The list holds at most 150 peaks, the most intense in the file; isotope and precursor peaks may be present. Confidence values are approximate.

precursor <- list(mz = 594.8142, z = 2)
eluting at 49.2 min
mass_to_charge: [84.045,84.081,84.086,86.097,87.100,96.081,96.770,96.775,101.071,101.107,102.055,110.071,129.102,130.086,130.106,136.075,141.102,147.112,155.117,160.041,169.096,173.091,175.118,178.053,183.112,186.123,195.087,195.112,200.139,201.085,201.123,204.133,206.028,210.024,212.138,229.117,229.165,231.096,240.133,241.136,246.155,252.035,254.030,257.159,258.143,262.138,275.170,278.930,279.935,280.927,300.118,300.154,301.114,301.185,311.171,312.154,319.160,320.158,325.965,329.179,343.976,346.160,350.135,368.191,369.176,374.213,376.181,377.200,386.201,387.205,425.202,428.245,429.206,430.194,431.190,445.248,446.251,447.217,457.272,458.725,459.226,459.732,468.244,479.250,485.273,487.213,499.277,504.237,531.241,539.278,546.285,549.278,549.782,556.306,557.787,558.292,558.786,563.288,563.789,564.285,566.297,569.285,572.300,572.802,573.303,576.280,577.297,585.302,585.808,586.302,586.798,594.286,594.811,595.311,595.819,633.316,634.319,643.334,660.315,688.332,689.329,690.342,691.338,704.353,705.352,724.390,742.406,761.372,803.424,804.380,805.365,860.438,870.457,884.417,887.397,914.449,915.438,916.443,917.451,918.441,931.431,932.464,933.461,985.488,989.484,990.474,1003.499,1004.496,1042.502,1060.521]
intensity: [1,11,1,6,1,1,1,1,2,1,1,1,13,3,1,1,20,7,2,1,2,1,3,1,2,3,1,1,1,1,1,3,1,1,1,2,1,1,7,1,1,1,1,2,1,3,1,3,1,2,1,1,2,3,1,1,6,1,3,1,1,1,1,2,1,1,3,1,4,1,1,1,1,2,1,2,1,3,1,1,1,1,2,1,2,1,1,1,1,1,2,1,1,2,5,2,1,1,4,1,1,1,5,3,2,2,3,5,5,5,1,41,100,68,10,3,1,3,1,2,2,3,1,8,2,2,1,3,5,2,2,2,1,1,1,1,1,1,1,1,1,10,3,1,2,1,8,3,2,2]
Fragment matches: no ion series assigned
Leading candidate: unassigned
Measured neutral mass: 1187.614 Da

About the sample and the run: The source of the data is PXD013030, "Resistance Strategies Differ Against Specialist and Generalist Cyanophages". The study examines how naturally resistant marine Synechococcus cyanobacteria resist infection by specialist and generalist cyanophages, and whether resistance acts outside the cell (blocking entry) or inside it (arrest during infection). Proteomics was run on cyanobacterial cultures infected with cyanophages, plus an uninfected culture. Conditions of this sample: organism: Synechococcus; treatment: cyanophage infection. Protein cleavage by trypsin. Which instrument and fragmentation? Q Exactive and HCD.